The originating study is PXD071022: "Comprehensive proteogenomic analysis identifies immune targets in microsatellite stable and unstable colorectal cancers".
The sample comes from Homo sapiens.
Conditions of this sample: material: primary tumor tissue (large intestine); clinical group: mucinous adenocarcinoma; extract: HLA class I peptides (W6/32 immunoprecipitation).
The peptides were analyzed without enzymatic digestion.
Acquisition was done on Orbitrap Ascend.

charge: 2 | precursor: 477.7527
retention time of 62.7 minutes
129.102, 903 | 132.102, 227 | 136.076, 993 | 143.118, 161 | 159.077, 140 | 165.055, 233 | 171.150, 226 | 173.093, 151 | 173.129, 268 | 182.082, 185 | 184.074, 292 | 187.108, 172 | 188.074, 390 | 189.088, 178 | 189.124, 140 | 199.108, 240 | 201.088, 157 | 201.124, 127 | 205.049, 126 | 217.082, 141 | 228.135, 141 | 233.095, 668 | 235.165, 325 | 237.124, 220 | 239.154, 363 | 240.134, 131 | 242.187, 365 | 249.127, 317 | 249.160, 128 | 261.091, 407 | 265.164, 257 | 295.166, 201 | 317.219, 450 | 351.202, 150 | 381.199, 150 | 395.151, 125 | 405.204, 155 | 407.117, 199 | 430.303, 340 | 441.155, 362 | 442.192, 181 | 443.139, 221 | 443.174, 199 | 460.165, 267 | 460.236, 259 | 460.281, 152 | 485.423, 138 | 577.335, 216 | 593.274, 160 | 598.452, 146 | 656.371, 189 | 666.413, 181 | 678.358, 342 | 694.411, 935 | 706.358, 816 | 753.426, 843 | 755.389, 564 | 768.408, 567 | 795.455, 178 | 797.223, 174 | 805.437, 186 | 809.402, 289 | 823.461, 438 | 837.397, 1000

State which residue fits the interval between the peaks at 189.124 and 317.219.
The gap is 128.095, which matches lysine (K), residue mass 128.095.

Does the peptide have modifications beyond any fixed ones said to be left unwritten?
None.

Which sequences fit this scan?
#1 METYLKAV (0.98)

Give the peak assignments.
136.076 → immonium Y
189.124 → y2
233.095 → a2
261.091 → b2
317.219 → y3
430.303 → y4
694.411 → y6
823.461 → y7